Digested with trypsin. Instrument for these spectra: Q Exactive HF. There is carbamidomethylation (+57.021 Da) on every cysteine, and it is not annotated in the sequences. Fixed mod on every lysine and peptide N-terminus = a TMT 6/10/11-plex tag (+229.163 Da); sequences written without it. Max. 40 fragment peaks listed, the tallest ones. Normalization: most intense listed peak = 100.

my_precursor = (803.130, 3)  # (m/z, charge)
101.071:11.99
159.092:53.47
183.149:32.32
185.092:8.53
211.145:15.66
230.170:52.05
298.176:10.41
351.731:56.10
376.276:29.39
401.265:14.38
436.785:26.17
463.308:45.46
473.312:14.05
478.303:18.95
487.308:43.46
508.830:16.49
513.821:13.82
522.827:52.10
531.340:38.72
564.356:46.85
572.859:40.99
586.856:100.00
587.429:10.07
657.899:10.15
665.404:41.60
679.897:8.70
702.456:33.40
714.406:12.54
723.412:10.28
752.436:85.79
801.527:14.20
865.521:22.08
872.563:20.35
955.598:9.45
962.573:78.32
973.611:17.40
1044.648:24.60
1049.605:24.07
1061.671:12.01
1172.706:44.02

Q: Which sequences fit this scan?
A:
1) KDVATAQWSPLSTTSK [90%]

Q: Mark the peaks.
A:
  101.07 imm(Q)
  159.09 imm(W)
  183.15 int PL-28
  185.09 int SP
  211.15 int PL
  230.17 cleaved tag
  298.18 int SPL
  351.73 b2^2
  376.28 y1
  401.27 b3^2
  436.79 b4^2
  463.31 y2
  478.30 b5-18^2
  487.31 b5^2
  513.82 b6-18^2
  522.83 b6^2
  564.36 y3
  586.86 b7^2
  587.43 b1
  665.40 y4
  679.90 b8^2
  702.46 b2
  714.41 b9-18^2
  723.41 b9^2
  752.44 y5
  801.53 b3
  865.52 y6
  872.56 b4
  955.60 b5-18
  962.57 y7
  973.61 b5
  1044.65 b6
  1049.61 y8
  1172.71 b7